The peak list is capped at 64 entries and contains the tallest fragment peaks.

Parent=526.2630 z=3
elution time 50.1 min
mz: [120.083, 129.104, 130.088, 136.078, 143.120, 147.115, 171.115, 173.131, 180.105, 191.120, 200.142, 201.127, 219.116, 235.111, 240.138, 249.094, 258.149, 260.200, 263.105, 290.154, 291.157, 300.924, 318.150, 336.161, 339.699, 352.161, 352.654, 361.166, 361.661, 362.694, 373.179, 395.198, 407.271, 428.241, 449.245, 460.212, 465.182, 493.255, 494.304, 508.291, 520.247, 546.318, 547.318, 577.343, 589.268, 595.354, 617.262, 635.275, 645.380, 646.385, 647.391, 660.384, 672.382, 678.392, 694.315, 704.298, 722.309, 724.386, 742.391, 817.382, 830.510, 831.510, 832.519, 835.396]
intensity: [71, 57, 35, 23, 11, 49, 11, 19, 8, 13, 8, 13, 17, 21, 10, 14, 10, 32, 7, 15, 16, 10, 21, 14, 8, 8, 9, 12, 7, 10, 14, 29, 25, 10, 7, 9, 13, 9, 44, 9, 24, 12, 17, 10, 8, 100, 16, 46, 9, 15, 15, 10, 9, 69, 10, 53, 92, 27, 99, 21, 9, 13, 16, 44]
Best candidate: KEDFDSLM(ox)TSFLK
Confidence in the match: firm, 99%
PTMs: oxidation on M8; Molecular formula: C70H109N15O24S; Error: +11.5 ppm; Explained intensity: 76%; Bond coverage: 11 of 12; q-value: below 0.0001; Source protein: RNA-binding protein S1 (CKN69_09270, A0A2R8A3D4); Protein positions: 129-141; Taxon: Carnobacterium divergens; Neutral mass: 1575.767 Da; Stretches of unproven order: K1-E2
Ions assigned: {"y1": 147.12, "y2": 260.20, "y3": 407.27, "y4": 494.30, "y5": 595.35, "y6": 742.39, "y7^2": 428.24, "b2": 258.15, "b3": 373.18, "b4": 520.25, "b5": 635.28, "b6": 722.31, "b6^2": 361.66, "b7": 835.40, "y1-H2O": 129.10, "y1-NH3": 130.09, "y5-H2O": 577.34, "y6-CH4SO": 678.39, "y6-H2O": 724.39, "y6-H2O^2": 362.69, "b2-H2O": 240.14, "b5-H2O": 617.26, "b6-H2O": 704.30, "b6-H2O^2": 352.65, "b7-H2O": 817.38, "a6": 694.32, "int. SL-CO": 173.13, "int. SL": 201.13, "int. SF": 235.11, "int. M(ox)T": 249.09, "int. DF": 263.11, "int. TSF-H2O": 318.15, "int. TSF": 336.16, "int. TSFL": 449.25, "imm. F": 120.08}

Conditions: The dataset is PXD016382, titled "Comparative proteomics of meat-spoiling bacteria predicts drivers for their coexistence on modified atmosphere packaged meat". Experimental condition: material: bacterial cells; medium: meat simulation medium; time: exponential growth phase. Enzymatic digestion was performed using trypsin. The instrument was Q Exactive HF-X, and the fragmentation method was HCD.